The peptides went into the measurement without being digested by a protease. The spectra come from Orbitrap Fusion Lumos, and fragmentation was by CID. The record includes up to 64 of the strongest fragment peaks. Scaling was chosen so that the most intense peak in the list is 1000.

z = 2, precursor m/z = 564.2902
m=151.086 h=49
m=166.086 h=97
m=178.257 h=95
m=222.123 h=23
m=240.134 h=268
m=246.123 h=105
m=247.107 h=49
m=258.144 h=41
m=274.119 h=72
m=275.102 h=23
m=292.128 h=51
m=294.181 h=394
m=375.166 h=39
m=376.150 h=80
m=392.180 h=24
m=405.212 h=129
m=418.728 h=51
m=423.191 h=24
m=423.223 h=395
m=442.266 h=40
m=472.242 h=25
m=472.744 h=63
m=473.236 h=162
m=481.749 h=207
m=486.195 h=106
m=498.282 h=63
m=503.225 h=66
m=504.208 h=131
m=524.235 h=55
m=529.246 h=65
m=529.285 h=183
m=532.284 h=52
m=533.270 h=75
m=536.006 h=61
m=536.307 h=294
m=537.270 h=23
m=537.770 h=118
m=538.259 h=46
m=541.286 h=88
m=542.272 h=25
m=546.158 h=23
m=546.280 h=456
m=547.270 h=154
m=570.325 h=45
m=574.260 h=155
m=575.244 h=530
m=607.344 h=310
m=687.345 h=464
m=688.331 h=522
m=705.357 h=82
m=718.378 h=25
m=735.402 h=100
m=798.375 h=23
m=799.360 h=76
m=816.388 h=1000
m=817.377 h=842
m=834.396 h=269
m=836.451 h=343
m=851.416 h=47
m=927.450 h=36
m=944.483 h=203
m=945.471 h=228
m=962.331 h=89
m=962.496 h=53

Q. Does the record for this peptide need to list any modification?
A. No.

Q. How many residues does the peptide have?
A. The peptide has 9 residues.

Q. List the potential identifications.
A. QYTQALEKF
How sure: firm

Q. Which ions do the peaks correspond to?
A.
- 166.086: y1+
- 294.181: y2+
- 423.223: y3+
- 536.307: y4+
- 607.344: y5+
- 735.402: y6+
- 836.451: y7+
- 418.728: y7++
- 292.128: b2+
- 705.357: b6+
- 834.396: b7+
- 962.496: b8+
- 481.749: b8++
- 405.212: y3-H2O+
- 718.378: y6-NH3+
- 274.119: b2-H2O+
- 275.102: b2-NH3+
- 375.166: b3-H2O+
- 376.150: b3-NH3+
- 503.225: b4-H2O+
- 504.208: b4-NH3+
- 574.260: b5-H2O+
- 575.244: b5-NH3+
- 687.345: b6-H2O+
- 688.331: b6-NH3+
- 816.388: b7-H2O+
- 817.377: b7-NH3+
- 944.483: b8-H2O+
- 945.471: b8-NH3+
- 472.744: b8-H2O++
- 473.236: b8-NH3++
- 240.134: int. EK-H2O
- 258.144: int. EK
- 442.266: int. ALEK

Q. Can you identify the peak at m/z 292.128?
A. It is b2+ at m/z 292.128: the first 2 residues (QY), charge 1+.

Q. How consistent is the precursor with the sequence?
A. By calculation the m/z is 564.2902, which means an error of 0.0 ppm.

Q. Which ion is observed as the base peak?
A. The peak at m/z 816.388 belongs to b7-H2O+, i.e. the first 7 residues (QYTQALE), charge 1+ after loss of water.